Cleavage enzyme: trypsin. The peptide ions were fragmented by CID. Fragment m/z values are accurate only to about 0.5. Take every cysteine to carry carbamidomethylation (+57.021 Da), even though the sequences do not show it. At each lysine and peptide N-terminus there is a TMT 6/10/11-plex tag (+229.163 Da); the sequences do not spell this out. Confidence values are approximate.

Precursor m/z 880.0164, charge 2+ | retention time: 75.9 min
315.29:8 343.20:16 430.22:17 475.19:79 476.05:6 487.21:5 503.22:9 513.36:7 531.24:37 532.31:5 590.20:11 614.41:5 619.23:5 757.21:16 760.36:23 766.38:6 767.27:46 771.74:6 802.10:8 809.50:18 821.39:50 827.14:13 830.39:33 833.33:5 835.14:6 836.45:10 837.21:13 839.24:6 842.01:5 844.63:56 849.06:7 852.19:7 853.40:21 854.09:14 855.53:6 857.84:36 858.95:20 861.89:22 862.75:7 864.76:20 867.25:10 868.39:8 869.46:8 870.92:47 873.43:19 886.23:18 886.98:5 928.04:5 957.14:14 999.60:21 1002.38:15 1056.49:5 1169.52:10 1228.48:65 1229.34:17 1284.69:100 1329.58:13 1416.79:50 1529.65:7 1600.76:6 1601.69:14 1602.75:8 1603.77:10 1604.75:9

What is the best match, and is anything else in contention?
ISTPEELGLDKV [near certain, 99%]

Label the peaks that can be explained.
1284.69 -> b10; 475.19 -> y2; 1228.48 -> y9; 1416.79 -> y11; 821.39 -> b11++; 870.92 -> p-H2O++; 531.24 -> b3; 760.36 -> y5; 999.60 -> b7; 873.43 -> y6; 886.23 -> b6; 1229.34 -> y9 13C; 430.22 -> b2; 343.20 -> b1; 757.21 -> b5; 1002.38 -> y7; 1329.58 -> y10; 590.20 -> y3; 1169.52 -> b9; 503.22 -> a3; 315.29 -> a1; 513.36 -> b3-H2O; 476.05 -> y2 13C; 855.53 -> y6-H2O; 532.31 -> b3 13C; 1056.49 -> b8

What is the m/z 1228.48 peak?
The annotation at m/z 1228.48 is y9, which stands for the last 9 residues (PEELGLDKV), charge 1+.

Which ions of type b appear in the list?
b1, b2, b3, b5, b6, b7, b8, b9, b10 and b11.

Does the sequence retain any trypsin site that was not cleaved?
Number missed: 1, directly after K11.

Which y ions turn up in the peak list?
y2, y3, y5, y6, y7, y9, y10 and y11.